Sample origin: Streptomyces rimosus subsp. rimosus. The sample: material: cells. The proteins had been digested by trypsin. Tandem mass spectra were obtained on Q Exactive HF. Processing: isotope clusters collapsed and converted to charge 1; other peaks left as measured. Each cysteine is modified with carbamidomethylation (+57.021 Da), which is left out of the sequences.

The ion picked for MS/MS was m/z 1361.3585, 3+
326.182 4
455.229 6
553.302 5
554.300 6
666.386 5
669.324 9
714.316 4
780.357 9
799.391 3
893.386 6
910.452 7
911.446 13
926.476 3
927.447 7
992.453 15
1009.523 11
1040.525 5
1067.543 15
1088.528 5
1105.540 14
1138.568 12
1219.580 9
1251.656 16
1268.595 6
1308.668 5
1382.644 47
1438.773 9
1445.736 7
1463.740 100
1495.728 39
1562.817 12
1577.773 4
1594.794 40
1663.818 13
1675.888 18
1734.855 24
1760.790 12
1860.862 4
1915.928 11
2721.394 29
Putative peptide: FM(+15.99)GINDQAVINYLVSAYYSAAVLVPDALGVLEDVEIGH
Est. probability: 0.90
Chemical formula: C186H285N43O58S
Explained intensity: 79%
Bond coverage: 18 of 37
Source protein: Major membrane protein I (mmpI3, A0ABY3YTV6)
Location: 435-472
Organism: Streptomyces rimosus
Ion assignments: 326.182 y3, 455.229 y4, 553.302 internal-PDALGV, 554.300 y5, 669.324 y6, 780.357 y7-H2O, 893.386 b8, 911.446 y8, 992.453 b9, 1067.543 y10, 1088.528 b10-NH3, 1105.540 b10, 1219.580 b11, 1251.656 y12, 1382.644 b12, 1445.736 y14-H2O, 1463.740 y14, 1495.728 b13, 1562.817 y15, 1577.773 b14-NH3, 1594.794 b14, 1663.818 b15-H2O, 1675.888 y16, 1734.855 b16-H2O, 1915.928 b17